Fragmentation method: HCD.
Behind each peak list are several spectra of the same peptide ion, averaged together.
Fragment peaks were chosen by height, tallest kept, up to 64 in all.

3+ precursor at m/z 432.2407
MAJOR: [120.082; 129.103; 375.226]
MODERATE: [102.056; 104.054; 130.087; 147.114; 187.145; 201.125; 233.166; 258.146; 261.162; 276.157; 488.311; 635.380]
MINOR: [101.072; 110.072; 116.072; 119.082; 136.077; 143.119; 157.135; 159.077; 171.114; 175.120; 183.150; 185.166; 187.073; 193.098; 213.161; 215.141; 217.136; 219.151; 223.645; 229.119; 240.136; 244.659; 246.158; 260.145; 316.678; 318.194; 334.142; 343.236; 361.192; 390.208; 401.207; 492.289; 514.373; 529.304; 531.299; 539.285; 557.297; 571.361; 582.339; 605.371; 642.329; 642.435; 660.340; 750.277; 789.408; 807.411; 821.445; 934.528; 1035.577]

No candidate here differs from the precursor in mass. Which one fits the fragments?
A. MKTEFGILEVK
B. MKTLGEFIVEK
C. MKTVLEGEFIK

The answer is MKTLGEFIVEK, option B. A count of matched b and y ions gives 10 for A, 16 for B and 6 for C.

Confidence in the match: confident
Assigned peaks: 102.056 is imm(E), 104.054 is imm(M), 120.082 is imm(F), 129.103 is y1-H2O, 130.087 is y1-NH3, 143.119 is internal LG-CO, 147.114 is y1, 159.077 is internal GE-CO, 171.114 is internal LG, 185.166 is internal IV-CO, 187.073 is internal GE, 187.145 is internal TL-CO, 201.125 is internal VE-CO, 213.161 is internal IV, 215.141 is internal TL, 229.119 is internal VE, 233.166 is internal FI-CO, 244.659 is y4++, 258.146 is y2-H2O, 260.145 is b2, 261.162 is internal FI, 276.157 is y2, 318.194 is y5++, 334.142 is internal GEF, 343.236 is internal KTL, 361.192 is b3, 375.226 is y3, 390.208 is internal EFI, 401.207 is internal TLGE, 488.311 is y4, 531.299 is b5, 582.339 is y10++, 635.380 is y5, 642.329 is b6-H2O, 660.340 is b6, 789.408 is b7-H2O, 807.411 is b7, 821.445 is y7, 934.528 is y8, 1035.577 is y9